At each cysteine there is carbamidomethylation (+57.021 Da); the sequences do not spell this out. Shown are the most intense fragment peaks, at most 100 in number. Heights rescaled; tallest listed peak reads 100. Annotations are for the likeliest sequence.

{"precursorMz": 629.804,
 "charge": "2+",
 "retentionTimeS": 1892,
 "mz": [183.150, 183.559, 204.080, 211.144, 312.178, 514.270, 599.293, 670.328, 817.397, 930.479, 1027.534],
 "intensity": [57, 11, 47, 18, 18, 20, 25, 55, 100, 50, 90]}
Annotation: 312.178 [y2 +HR]; 599.293 [y5 +GTE]; 670.328 [y6 +A]; 817.397 [y7 +F]; 930.479 [y8 +L]; 1027.534 [y9 +P]; 514.270 [y9²⁺]; 204.080 [a2]; 183.150 [int. PL-CO]; 211.144 [int. PL]
Peptide matches:
- CAPLFAGTEHR [99%]
Mods: only the fixed ones
Chemical formula: C54H83N17O16S
Calculated monoisotopic mass: 1257.5924 Da
Share of listed intensity explained: 98%
Bond coverage: 6 of 10
Species: Mus musculus
Measured neutral mass: 1257.593 Da
Residues the ladder does not order: C1-A2, G7-E9, H10-R11

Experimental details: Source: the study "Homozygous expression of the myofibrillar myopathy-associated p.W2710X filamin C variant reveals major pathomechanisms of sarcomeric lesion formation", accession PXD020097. Sample organism: Mus musculus. Sample details: material: soleus muscle fiber sarcoplasm, laser-microdissected; extract: tryptic digest. Digestion: trypsin. The mass spectrometer was Q Exactive.